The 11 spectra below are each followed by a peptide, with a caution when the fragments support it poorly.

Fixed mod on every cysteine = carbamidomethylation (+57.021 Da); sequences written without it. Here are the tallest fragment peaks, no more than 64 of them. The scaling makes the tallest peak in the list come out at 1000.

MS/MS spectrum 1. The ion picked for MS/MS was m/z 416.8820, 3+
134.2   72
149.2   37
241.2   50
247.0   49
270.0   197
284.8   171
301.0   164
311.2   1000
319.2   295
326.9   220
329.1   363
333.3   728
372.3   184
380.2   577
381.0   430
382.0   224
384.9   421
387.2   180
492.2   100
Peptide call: none found

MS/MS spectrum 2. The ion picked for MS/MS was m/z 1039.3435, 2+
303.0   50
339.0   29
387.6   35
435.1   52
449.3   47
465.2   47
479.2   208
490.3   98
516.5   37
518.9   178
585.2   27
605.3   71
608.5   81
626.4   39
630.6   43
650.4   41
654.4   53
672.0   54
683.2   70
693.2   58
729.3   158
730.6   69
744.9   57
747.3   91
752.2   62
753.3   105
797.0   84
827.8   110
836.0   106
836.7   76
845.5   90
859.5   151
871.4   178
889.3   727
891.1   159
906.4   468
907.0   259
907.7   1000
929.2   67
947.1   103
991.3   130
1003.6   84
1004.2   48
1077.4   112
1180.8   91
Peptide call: unknown

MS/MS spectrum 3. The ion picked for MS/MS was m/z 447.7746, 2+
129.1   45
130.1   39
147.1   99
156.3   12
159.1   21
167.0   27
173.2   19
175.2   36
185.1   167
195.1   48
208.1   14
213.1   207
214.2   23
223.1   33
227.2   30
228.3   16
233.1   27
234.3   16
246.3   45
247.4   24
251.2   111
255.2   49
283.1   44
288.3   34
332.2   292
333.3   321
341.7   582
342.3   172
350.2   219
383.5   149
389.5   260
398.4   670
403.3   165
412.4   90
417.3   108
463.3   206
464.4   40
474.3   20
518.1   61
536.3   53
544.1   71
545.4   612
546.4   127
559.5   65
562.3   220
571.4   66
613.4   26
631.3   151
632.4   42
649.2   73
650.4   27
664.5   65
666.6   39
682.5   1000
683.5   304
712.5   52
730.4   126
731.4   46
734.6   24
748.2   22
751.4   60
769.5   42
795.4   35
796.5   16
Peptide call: KFGKTSVK
Confidence in the match: 0.65
Peaks accounted for:
* 147.1 = y1
* 246.3 = y2
* 383.5 = y7++
* 649.2 = b6
* 129.1 = y1-H2O
* 417.3 = y4-NH3
* 631.3 = b6-H2O
* 730.4 = b7-H2O
* 333.3 = y3 or b3
* 562.3 = y5 or b5

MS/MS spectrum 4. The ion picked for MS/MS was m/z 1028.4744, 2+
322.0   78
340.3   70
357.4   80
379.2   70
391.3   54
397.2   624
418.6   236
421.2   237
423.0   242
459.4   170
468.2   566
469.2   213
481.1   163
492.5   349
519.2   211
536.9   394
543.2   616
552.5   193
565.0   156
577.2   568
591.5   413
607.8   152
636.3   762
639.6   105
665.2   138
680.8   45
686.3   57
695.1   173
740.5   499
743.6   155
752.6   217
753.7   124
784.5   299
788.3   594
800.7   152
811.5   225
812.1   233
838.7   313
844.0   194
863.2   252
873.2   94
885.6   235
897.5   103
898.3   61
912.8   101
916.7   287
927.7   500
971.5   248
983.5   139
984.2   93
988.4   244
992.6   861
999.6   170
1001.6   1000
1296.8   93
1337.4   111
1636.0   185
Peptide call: no peptide assigned

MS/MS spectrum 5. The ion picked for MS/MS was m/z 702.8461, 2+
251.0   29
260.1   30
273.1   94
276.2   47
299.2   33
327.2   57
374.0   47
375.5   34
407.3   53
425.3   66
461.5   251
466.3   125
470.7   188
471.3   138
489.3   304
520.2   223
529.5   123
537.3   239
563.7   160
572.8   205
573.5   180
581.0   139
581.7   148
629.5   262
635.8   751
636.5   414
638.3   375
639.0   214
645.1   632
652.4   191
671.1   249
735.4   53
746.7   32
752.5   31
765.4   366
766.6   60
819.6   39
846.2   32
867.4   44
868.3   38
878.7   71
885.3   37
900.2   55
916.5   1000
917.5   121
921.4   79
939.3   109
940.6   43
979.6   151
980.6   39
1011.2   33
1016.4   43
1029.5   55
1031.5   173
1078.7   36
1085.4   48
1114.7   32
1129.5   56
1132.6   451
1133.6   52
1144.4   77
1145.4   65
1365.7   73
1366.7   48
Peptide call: [Acetyl]-VMTDPIADMLTR
Confidence in the match: 0.99
Bond coverage: 7 of 11
Species: Bacillus subtilis
Peaks accounted for:
* 276.2 = y2
* 520.2 = y4
* 819.6 = y7
* 916.5 = y8
* 1031.5 = y9
* 1132.6 = y10
* 273.1 = b2
* 489.3 = b4
* 885.3 = b8
* 1016.4 = b9
* 1129.5 = b10
* 1114.7 = y10-H2O
* 471.3 = b4-H2O
* 752.5 = b7-H2O
* 867.4 = b8-H2O
* 917.5 = y8 13C
* 1133.6 = y10 13C

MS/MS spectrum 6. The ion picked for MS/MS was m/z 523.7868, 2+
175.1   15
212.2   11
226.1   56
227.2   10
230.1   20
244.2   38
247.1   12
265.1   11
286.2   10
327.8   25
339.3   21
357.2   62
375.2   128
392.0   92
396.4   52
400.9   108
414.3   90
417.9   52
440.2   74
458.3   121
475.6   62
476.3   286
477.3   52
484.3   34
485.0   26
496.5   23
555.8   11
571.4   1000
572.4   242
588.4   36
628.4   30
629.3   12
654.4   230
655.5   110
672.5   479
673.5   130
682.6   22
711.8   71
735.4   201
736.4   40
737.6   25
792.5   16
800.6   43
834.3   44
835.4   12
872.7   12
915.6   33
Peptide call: MDKTPVTVR
Confidence in the match: 0.99
Bond coverage: 4 of 8
Species: Bacillus subtilis
Peaks accounted for:
* 571.4 = y5
* 672.5 = y6
* 800.6 = y7
* 400.9 = y7++
* 915.6 = y8
* 476.3 = b4
* 392.0 = y7-H2O++
* 357.2 = b3-H2O
* 375.2 = b3 or y3
* 458.3 = b4-H2O or y8++
* 654.4 = b6-H2O or y6-H2O
* 477.3 = b4 13C
* 572.4 = y5 13C
* 673.5 = y6 13C

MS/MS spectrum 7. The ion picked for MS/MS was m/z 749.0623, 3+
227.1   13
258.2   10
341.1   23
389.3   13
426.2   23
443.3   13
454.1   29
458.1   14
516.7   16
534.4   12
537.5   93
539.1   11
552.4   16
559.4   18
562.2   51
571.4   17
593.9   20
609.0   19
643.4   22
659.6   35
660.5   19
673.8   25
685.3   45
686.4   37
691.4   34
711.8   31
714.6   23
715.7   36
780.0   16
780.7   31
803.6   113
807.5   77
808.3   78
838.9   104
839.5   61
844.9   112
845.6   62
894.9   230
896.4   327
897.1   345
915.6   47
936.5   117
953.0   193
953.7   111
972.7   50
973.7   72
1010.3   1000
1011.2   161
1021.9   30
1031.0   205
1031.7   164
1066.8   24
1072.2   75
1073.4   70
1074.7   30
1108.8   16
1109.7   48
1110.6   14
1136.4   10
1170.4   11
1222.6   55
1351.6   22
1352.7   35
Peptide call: LLNIDADTLTDVFEPGEVKR
Confidence in the match: 0.90
Bond coverage: 7 of 19
Species: Bacillus subtilis
Peaks accounted for:
* 685.3 = y6
* 803.6 = y14++
* 838.9 = y15++
* 896.4 = y16++
* 953.0 = y17++
* 1010.3 = y18++
* 673.8 = y18+++
* 1066.8 = y19++
* 341.1 = b3
* 454.1 = b4

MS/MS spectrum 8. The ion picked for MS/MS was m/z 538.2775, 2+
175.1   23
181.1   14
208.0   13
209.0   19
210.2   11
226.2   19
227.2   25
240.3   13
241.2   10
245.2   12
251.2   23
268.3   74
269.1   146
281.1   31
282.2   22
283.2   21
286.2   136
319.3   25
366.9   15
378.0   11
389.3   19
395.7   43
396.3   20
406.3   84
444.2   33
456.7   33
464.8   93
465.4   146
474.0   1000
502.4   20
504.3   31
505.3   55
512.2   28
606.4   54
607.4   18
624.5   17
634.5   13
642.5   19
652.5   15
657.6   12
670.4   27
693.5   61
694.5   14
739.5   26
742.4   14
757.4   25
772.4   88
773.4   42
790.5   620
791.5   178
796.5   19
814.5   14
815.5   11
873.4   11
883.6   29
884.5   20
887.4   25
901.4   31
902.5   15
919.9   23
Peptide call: ERPSSISGSR
Confidence in the match: 0.98
Bond coverage: 7 of 9
Species: Bacillus subtilis
Peaks accounted for:
* 175.1 = y1
* 319.3 = y3
* 406.3 = y4
* 606.4 = y6
* 693.5 = y7
* 790.5 = y8
* 474.0 = y9++
* 286.2 = b2
* 670.4 = b6
* 757.4 = b7
* 901.4 = b9
* 772.4 = y8-H2O
* 464.8 = y9-H2O++
* 268.3 = b2-H2O
* 269.1 = b2-NH3
* 739.5 = b7-H2O
* 883.6 = b9-H2O
* 607.4 = y6 13C
* 694.5 = y7 13C
* 791.5 = y8 13C
* 902.5 = b9 13C

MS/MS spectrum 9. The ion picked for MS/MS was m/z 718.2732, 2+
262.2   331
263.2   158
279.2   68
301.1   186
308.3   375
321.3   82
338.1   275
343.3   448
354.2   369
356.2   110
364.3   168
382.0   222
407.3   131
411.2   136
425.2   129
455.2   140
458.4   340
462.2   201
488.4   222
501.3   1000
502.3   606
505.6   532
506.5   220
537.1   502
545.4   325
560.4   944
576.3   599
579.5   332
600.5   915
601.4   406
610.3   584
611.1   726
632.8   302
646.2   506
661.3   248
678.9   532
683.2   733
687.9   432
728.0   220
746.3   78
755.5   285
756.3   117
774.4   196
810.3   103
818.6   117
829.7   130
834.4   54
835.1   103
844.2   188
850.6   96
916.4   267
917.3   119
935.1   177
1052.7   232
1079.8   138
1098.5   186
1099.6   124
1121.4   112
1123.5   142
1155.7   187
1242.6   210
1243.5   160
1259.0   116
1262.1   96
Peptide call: not identified

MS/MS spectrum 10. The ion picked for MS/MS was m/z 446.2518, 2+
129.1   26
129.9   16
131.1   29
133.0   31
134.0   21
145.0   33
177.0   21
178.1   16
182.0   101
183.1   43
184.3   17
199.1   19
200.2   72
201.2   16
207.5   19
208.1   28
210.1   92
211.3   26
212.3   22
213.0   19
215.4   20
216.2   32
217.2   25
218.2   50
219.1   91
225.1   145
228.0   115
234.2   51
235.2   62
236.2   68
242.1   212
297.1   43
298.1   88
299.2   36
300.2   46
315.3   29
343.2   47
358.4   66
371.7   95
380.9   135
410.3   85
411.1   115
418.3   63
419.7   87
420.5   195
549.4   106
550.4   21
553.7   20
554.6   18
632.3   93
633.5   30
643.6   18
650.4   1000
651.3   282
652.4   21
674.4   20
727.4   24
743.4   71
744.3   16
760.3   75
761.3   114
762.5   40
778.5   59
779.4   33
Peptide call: IQTMSLAK
Confidence in the match: 0.85
Bond coverage: 5 of 7
Species: Bacillus subtilis
Peaks accounted for:
* 218.2 = y2
* 418.3 = y4
* 210.1 = y4++
* 549.4 = y5
* 650.4 = y6
* 778.5 = y7
* 242.1 = b2
* 343.2 = b3
* 674.4 = b6
* 129.1 = y1-H2O
* 200.2 = y2-H2O
* 632.3 = y6-H2O
* 760.3 = y7-H2O
* 761.3 = y7-NH3
* 380.9 = y7-H2O++
* 225.1 = b2-NH3
* 727.4 = b7-H2O
* 315.3 = a3
* 550.4 = y5 13C
* 633.5 = y6-H2O 13C
* 651.3 = y6 13C
* 762.5 = y7-NH3 13C
* 779.4 = y7 13C

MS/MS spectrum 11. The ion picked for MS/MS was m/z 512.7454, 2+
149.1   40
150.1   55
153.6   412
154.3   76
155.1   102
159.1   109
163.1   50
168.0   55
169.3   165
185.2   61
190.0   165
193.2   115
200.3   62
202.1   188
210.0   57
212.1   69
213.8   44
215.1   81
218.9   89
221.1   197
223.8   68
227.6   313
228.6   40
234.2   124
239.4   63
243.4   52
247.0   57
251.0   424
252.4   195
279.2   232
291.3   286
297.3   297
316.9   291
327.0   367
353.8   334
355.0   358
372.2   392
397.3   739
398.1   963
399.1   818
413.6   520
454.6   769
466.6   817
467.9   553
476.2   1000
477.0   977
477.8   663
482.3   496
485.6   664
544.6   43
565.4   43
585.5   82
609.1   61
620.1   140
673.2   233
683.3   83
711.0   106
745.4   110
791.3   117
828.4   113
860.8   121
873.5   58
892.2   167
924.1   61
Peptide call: no peptide assigned

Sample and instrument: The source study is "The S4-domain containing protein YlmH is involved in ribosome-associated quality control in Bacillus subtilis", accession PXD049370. The sample comes from Bacillus subtilis subsp. subtilis str. 168. The study looks for new ribosome rescue factors in Bacillus subtilis and identifies YlmH as a ribosome-associated quality control factor. Proteomics of anti-FLAG pull-downs (YlmH-FLAG, other tagged proteins and an untagged control) confirmed that YlmH co-purifies with 50S ribosomal subunit proteins. Digestion enzyme: trypsin. Mass spectrometer: Q Exactive Plus. Fragment m/z values are accurate only to about 0.5.